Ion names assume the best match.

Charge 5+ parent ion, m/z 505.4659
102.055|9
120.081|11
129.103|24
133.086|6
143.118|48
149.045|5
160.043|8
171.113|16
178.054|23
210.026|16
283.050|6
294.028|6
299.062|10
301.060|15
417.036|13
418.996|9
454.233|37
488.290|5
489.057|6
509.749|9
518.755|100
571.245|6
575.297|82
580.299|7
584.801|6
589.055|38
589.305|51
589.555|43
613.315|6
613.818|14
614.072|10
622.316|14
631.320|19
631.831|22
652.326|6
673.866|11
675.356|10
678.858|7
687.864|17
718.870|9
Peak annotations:
mz,ion
454.233,y7(2+)
518.755,y8(2+) +E
575.297,y9(2+) +L
675.356,y11(2+) +SL
718.870,y12(2+) +S
171.113,b2 +AV
631.320,b12(2+)
687.864,b13(2+) +L
509.749,y8-18(2+)
622.316,b12-18(2+)
678.858,b13-18(2+)
143.118,a2
102.055,immonium E
120.081,immonium F
Proposed sequence: AVGNLRKC[Carbamidomethyl]STSSLLEAC[Carbamidomethyl]TFRRP (prob. 0.90)
PTMs: carbamidomethylation on C8 and carbamidomethylation on C17
Formula: C105H179N35O33S2
Calculated monoisotopic mass: 2522.2846 Da
Bonds covered: 7 of 21
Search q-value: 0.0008
Protein match: Serotransferrin (TF, P02787)
Residues: 677-698
Organism: Homo sapiens

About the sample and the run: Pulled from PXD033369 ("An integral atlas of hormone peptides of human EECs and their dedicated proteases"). Taxonomy: Homo sapiens. Recorded for this sample: genotype: wild type. These peptides were analyzed without prior protease digestion. Acquired on Orbitrap Exploris 480.